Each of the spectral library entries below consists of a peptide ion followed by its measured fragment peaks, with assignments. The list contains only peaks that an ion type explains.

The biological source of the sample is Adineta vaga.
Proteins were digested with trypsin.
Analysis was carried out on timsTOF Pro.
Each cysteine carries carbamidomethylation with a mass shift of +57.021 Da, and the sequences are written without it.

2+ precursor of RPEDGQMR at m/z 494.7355
254.162 4 b2+
289.135 4 y2-NH3+
365.191 10 b3-H2O+
383.206 9 b3+
416.685 11 y7++
480.221 5 b4-H2O+
481.205 7 b4-NH3+
485.728 18 prec-H2O++
486.227 95 prec-NH3++
491.241 71 y4+
498.230 49 b4+
555.254 23 b5+
606.265 22 y5+
655.312 12 a6+
683.310 26 b6+
717.301 6 y6-H2O+
735.310 24 y6+
797.325 11 b7-NH3+
815.331 11 y7-NH3+
832.360 100 y7+
Certainty: high, 99%

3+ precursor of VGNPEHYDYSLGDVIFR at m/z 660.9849
271.142 4 b3+
435.275 13 y3+
534.342 14 y4+
572.743 6 b10-H2O++
579.223 4 int(HYDY)
581.748 7 b10++
616.289 6 b6-H2O+
634.297 6 b6+
649.364 23 y5+
706.388 100 y6+
724.309 6 b13++
742.863 5 y12++
797.361 6 b7+
819.473 24 y7+
855.910 21 y14++
903.931 3 b16++
904.423 6 y15-NH3++
906.507 14 y8+
912.384 4 b8+
912.938 5 y15++
913.395 5 b8+ isotope
941.446 15 y16++
1144.469 13 b10-H2O+
1162.478 13 b10+
Certainty: high, 99%

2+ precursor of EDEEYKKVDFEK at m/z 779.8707
259.095 13 int(EE)
356.111 8 b3-H2O+
423.228 30 y3+
490.269 5 int(KVDF)
538.256 7 y4+
559.753 7 b9-H2O++
568.758 5 b9++
584.304 8 y9-H2O++
593.316 7 y9++
637.316 16 y5+
649.330 6 y10-NH3++
657.836 47 y10++
715.346 25 y11++
765.415 29 y6+
770.863 93 prec-H2O++
771.362 100 prec-NH3++
893.503 19 y7+
894.512 19 y7+ isotope
922.420 8 b7+
1021.483 7 b8+
1056.579 18 y8+
1118.508 10 b9-H2O+
1136.512 19 b9+
1283.564 6 b10+
Certainty: high, 99%